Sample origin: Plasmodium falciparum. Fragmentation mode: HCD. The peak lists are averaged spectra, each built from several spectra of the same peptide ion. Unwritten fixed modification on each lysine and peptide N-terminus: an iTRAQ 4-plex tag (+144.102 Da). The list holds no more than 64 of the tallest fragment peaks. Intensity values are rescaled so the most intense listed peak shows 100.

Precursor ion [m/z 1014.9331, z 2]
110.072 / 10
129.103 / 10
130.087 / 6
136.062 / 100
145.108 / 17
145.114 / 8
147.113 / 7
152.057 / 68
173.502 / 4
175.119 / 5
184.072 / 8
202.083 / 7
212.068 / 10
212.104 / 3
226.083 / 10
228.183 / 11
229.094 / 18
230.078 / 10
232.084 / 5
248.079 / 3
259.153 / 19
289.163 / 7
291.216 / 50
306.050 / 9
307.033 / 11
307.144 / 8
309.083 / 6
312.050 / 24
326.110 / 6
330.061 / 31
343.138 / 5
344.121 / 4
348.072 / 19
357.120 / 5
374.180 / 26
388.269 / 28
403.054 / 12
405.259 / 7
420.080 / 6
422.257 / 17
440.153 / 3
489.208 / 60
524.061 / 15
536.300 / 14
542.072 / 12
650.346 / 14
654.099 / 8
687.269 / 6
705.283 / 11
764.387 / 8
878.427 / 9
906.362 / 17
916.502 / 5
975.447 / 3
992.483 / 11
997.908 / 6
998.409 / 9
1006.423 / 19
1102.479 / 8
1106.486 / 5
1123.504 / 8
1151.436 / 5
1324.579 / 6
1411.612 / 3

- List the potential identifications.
  * NDDESSNMNNNNNMK, high, 99%

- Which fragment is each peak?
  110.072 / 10 none
129.103 / 10 none
130.087 / 6 none
136.062 / 100 none
145.108 / 17 cleaved tag
145.114 / 8 none
147.113 / 7 none
152.057 / 68 none
173.502 / 4 none
175.119 / 5 none
184.072 / 8 none
202.083 / 7 none
212.068 / 10 none
212.104 / 3 none
226.083 / 10 none
228.183 / 11 none
229.094 / 18 none
230.078 / 10 none
232.084 / 5 none
248.079 / 3 none
259.153 / 19 b_1
289.163 / 7 none
291.216 / 50 y_1
306.050 / 9 none
307.033 / 11 none
307.144 / 8 none
309.083 / 6 none
312.050 / 24 none
326.110 / 6 none
330.061 / 31 none
343.138 / 5 int NNN
344.121 / 4 none
348.072 / 19 none
357.120 / 5 none
374.180 / 26 b_2
388.269 / 28 none
403.054 / 12 none
405.259 / 7 none
420.080 / 6 none
422.257 / 17 y_2
440.153 / 3 none
489.208 / 60 b_3
524.061 / 15 none
536.300 / 14 y_3
542.072 / 12 none
650.346 / 14 y_4
654.099 / 8 none
687.269 / 6 b_5-H2O
705.283 / 11 b_5
764.387 / 8 y_5
878.427 / 9 y_6
906.362 / 17 b_7
916.502 / 5 none
975.447 / 3 y_7-NH3
992.483 / 11 y_7
997.908 / 6 none
998.409 / 9 none
1006.423 / 19 prec-NH3 2+
1102.479 / 8 none
1106.486 / 5 y_8-NH3
1123.504 / 8 y_8
1151.436 / 5 b_9
1324.579 / 6 y_10
1411.612 / 3 y_11

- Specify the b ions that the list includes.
  b1, b2, b3, b5, b7 and b9.

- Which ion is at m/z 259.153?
  m/z 259.153 is assigned as b_1, that is, the first residue (N), charge 1+.

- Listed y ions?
  y1, y2, y3, y4, y5, y6, y7, y8, y10 and y11.